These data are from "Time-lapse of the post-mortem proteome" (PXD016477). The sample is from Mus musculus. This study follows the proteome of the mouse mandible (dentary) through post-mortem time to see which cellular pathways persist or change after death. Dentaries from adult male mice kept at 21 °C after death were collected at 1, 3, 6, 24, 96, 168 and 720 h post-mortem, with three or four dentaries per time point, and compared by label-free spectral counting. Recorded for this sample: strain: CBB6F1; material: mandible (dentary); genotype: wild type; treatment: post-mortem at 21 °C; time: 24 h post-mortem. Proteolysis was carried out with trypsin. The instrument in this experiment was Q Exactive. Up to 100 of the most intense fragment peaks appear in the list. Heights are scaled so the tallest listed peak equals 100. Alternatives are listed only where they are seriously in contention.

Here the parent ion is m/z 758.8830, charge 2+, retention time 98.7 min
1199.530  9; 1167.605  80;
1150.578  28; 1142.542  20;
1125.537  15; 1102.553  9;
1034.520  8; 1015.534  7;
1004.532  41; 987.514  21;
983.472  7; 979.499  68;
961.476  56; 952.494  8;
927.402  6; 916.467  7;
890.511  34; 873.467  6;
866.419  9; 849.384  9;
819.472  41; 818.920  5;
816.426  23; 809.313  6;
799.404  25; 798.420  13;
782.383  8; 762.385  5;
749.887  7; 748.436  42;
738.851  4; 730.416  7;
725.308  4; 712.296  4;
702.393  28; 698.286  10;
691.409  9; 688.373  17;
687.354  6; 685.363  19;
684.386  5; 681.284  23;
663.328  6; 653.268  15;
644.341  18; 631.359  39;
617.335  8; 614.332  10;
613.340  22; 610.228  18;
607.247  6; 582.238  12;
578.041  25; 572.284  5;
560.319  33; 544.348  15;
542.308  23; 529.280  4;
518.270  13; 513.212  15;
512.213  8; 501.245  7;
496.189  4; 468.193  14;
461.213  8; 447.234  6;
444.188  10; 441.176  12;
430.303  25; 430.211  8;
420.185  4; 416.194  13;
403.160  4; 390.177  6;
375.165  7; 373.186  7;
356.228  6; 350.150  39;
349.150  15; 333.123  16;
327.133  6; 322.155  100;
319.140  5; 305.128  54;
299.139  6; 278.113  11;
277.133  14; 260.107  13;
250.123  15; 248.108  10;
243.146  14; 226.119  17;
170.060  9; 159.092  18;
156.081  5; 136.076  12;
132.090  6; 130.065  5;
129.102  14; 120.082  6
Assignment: WYYNAAGFNKLGL
Est. probability: 99%
Modified residues: none; Molecular formula: C74H101N17O18; Mass error: +0.3 ppm; Bonds covered: 8 of 12; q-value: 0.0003; From protein: Cytochrome b-c1 complex subunit 7 (Uqcrb, Q9D855); Position in protein: 20-32; Organism: Mus musculus; Stretches of unproven order: W1-Y2, K10-L13
Marked peaks: [(430.303, "y4"), (544.348, "y5"), (691.409, "y6"), (748.436, "y7"), (819.472, "y8"), (890.511, "y9"), (1167.605, "y11"), (350.150, "b2"), (513.212, "b3"), (698.286, "b5"), (987.514, "y10-NH3"), (1150.578, "y11-NH3"), (610.228, "b4-NH3"), (322.155, "a2"), (749.887, "p-H2O^2+"), (319.140, "int. GFN"), (349.150, "int. YNA"), (356.228, "int. NKL"), (390.177, "int. AGFN"), (420.185, "int. YNAA"), (441.176, "int. YYN"), (447.234, "int. GFNK"), (512.213, "int. YYNA"), (120.082, "immonium F"), (136.076, "immonium Y"), (159.092, "immonium W")]